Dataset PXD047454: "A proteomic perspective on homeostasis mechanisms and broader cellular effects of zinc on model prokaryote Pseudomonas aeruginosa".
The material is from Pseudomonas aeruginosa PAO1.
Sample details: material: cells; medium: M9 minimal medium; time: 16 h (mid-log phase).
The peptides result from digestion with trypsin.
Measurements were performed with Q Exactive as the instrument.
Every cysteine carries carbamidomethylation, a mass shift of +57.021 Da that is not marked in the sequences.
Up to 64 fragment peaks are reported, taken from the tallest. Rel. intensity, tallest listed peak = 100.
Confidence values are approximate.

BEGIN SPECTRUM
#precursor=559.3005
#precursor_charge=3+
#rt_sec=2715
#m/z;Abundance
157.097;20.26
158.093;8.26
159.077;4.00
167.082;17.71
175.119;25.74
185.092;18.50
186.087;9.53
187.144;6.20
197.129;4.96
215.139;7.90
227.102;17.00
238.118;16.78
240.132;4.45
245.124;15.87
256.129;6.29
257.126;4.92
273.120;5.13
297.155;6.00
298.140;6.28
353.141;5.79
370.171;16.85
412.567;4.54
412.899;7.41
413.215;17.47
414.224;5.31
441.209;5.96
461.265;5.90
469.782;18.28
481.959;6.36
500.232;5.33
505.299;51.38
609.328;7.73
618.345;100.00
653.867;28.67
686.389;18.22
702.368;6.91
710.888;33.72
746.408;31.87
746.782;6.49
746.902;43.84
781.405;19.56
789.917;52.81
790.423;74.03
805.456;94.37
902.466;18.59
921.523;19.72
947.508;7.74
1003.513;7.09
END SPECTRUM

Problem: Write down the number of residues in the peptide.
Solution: Number of residues: 16.

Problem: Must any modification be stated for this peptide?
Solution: No, nothing to report.

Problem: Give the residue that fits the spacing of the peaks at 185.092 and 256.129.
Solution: Delta = 71.037; match: alanine (A) (residue mass 71.037).

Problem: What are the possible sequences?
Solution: {"PSANAPEAPAQRPLTR": "99%"}

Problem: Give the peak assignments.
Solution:
- y1, 175.119
- y8^2, 469.782
- y9^2, 505.299
- y11^2, 618.345
- y12^2, 653.867
- y13^2, 710.888
- y14^2, 746.408
- y15^2, 789.917
- b2, 185.092
- b3, 256.129
- b4, 370.171
- b5, 441.209
- y1-NH3, 158.093
- y8-NH3, 921.523
- y8-NH3^2, 461.265
- y13-NH3^2, 702.368
- y15-NH3^2, 781.405
- b2-H2O, 167.082
- b3-H2O, 238.118
- b4-NH3, 353.141
- a2, 157.097
- a5, 413.215
- int SA, 159.077
- int AN, 186.087
- int LT-CO, 187.144
- int LT-H2O, 197.129
- int LT, 215.139
- int PE, 227.102
- int APA, 240.132
- int ANA, 257.126
- int SAN, 273.120
- int PAQ, 297.155
- int APE, 298.140
- y15^2 M+1, 790.423

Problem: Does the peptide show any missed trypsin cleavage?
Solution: Missed sites: 0.

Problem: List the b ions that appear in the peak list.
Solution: b2, b3, b4 and b5.

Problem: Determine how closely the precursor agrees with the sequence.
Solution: Since the calculated m/z is 559.3007, the error works out to -0.3 ppm.

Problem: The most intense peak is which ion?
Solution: The ion at m/z 618.345 is y11^2, corresponding to the last 11 residues (PEAPAQRPLTR), charge 2+.